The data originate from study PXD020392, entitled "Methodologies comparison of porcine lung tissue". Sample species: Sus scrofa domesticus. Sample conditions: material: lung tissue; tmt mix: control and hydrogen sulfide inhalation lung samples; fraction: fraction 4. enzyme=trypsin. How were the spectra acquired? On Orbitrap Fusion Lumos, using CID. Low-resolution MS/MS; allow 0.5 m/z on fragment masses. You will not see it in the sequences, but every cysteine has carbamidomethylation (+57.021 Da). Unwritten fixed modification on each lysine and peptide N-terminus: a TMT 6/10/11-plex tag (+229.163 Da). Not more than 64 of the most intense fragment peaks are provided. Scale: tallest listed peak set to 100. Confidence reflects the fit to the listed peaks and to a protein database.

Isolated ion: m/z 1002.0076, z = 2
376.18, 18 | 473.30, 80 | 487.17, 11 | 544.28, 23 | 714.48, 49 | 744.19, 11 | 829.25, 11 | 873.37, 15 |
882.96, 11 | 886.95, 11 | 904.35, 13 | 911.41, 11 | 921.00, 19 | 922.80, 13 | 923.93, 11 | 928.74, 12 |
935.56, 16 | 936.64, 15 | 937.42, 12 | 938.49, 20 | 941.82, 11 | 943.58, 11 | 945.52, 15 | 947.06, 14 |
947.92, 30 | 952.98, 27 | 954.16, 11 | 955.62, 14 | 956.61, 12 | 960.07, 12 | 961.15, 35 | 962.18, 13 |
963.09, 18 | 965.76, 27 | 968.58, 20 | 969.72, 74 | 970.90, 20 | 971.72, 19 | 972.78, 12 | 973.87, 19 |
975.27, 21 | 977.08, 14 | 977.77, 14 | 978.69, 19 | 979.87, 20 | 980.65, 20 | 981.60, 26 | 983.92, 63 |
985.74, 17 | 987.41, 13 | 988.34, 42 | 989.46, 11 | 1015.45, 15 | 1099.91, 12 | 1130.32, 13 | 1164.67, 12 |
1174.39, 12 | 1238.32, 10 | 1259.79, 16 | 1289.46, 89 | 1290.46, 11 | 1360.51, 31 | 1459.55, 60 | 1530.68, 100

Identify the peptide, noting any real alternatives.
1. AGEQEEDWDAVAPK	99%

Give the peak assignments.
376.18 = y(1), 473.30 = y(2), 487.17 = b(3), 544.28 = y(3), 714.48 = y(5), 744.19 = b(5), 873.37 = b(6), 988.34 = b(7), 989.46 = b(7) iso1, 1015.45 = y(7), 1174.39 = b(8), 1289.46 = b(9), 1290.46 = b(9) iso1, 1360.51 = b(10), 1459.55 = b(11), 1530.68 = b(12)

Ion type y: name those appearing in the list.
y1, y2, y3, y5 and y7.

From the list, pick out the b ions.
b3, b5, b6, b7, b8, b9, b10, b11 and b12.